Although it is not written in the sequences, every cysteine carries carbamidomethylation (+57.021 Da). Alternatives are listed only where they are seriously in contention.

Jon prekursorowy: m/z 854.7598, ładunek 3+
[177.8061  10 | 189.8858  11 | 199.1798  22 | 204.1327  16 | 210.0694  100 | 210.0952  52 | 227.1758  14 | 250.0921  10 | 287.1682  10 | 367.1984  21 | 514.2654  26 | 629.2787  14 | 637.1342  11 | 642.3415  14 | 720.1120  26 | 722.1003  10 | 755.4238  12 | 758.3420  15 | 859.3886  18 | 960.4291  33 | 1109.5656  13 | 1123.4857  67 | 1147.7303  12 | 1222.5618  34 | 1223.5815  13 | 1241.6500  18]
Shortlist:
* IINVSN[+0.9840]ILDGSNVVYTTDEFYGK - 0.50
* IIN[+0.9840]VSNILDGSNVVYTTDEFYGK - 0.45
The site of the modification is ambiguous.
Neutral mass: 2561.258 Da
Assigned peaks, taking the likeliest candidate:
204.1327  y2
367.1984  y3
514.2654  y4
758.3420  y6
859.3886  y7
960.4291  y8
1123.4857  y9
1222.5618  y10
227.1758  b2
642.3415  b6
755.4238  b7
1241.6500  b12
1109.5656  b11-H2O
1223.5815  b12-H2O
199.1798  a2

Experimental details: Sample: Plasmodium berghei anka. Experimental condition: strain: ANKA; extract: immunoprecipitation (on-bead digest). Mass spectrometer: Q Exactive HF.